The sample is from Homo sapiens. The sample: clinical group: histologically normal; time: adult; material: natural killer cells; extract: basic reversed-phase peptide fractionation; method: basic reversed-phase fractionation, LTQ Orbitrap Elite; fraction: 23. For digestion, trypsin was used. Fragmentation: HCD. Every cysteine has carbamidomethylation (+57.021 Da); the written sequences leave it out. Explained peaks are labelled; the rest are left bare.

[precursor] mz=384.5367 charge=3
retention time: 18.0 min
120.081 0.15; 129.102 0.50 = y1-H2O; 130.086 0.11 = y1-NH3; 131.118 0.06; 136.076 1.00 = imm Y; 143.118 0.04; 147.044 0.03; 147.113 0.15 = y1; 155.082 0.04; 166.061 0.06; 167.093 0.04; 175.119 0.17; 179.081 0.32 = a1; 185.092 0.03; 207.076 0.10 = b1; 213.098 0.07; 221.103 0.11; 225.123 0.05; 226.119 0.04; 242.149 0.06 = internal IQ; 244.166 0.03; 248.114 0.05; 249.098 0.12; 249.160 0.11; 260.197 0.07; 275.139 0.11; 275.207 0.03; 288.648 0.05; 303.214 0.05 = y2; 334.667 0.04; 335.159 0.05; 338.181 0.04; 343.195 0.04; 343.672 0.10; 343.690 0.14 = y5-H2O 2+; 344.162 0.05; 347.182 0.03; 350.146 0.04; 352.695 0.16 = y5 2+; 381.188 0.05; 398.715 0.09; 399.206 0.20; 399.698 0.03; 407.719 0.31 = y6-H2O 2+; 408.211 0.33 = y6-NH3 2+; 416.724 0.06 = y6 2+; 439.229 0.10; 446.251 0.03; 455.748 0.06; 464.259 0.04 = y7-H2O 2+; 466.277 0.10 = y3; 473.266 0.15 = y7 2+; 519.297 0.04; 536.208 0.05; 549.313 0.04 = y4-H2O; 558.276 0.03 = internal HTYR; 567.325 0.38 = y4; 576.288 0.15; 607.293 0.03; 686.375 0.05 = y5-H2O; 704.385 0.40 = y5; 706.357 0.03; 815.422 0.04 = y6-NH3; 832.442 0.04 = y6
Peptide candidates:
1) (+43.01)-YIQHTYRK (99%)
Mods: carbamylation on the N-terminus
Elemental formula: C52H78N16O14
Calculated mass: 1150.5883 Da
Precursor error: -0.1 ppm
Share of listed intensity explained: 62%
Cleavages seen: 7 of 7
Species: Homo sapiens
Observed mass: 1150.588 Da